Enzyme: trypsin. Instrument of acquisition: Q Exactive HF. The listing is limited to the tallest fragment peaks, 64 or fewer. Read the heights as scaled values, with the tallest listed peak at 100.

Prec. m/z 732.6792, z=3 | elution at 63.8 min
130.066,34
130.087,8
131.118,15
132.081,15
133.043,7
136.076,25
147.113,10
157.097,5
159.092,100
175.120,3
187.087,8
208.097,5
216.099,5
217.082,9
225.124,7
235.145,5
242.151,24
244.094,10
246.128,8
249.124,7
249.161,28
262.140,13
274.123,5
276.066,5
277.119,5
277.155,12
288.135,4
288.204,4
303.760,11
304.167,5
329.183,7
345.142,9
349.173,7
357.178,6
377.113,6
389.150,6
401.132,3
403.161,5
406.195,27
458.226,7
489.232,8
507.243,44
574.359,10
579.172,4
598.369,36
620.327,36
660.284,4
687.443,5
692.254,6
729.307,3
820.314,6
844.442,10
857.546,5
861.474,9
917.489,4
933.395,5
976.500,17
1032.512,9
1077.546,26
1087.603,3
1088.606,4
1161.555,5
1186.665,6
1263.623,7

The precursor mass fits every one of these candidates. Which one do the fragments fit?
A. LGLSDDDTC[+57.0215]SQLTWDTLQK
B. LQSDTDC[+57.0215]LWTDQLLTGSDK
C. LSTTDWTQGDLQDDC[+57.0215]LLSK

Answer: B
A count of matched b and y ions gives 1 for A, 15 for B and 1 for C.

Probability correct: 0.99
Peak annotations:
- 130.087: y1-17
- 133.043: immonium C(cam)
- 147.113: y1
- 159.092: immonium W
- 216.099: int(QS)
- 217.082: int(DT)
- 225.124: b2-17
- 242.151: b2
- 244.094: int(DQ)
- 246.128: int(C[+57.0215]L-28)
- 262.140: y2
- 274.123: int(C[+57.0215]L)
- 276.066: int(DC[+57.0215])
- 288.135: int(WT)
- 329.183: b3
- 345.142: int(TDQ)
- 349.173: y3
- 357.178: int(DQL)
- 377.113: int(TDC[+57.0215])
- 389.150: int(DC[+57.0215]L)
- 403.161: int(WTD)
- 406.195: y4
- 458.226: int(TDQL)
- 489.232: y5-18
- 507.243: y5
- 620.327: y6
- 660.284: b6
- 820.314: b7
- 844.442: y8-17
- 861.474: y8
- 933.395: b8
- 976.500: y9
- 1077.546: y10
- 1263.623: y11